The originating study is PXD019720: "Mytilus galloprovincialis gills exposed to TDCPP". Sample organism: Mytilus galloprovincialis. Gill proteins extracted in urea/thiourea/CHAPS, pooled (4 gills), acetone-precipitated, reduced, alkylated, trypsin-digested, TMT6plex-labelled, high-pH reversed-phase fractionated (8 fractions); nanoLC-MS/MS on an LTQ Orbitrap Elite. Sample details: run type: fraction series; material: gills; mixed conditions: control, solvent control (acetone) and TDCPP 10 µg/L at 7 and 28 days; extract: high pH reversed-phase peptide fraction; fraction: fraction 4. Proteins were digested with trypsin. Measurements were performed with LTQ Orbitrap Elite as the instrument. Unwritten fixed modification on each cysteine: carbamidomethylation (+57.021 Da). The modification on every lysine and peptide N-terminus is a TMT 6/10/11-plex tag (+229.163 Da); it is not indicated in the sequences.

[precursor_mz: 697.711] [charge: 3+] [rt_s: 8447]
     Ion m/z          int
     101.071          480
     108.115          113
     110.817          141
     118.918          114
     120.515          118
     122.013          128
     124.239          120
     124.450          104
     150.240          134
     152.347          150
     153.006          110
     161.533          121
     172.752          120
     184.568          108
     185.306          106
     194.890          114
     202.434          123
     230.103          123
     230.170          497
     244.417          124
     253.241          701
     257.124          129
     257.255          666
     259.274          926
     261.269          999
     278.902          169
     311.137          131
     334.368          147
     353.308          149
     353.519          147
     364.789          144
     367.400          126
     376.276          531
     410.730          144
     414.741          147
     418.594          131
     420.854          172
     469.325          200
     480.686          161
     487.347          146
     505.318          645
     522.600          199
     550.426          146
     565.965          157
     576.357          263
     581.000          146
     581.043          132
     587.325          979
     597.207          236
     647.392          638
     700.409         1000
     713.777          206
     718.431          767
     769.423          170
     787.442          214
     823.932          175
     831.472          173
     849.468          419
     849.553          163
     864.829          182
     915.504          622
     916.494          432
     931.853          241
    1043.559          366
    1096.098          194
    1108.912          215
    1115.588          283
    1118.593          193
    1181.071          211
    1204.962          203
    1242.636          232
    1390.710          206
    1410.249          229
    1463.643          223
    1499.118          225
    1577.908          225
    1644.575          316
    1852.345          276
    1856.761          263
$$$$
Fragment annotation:
m/z 101.07: Imm-Q
m/z 230.17: cleaved tag
m/z 376.28: y1
m/z 505.32: y2
m/z 576.36: y3
m/z 587.33: b3
m/z 647.39: y4
m/z 700.41: b4
m/z 718.43: y5
m/z 769.42: b5-H2O
m/z 787.44: b5
m/z 849.47: y6
m/z 915.50: b6
m/z 1043.56: b7
ID: IEDLSQQAQMAAAEK (99%)
Mods: only the fixed ones; Bond coverage: 11 of 14; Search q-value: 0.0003; Neutral mass: 2090.111 Da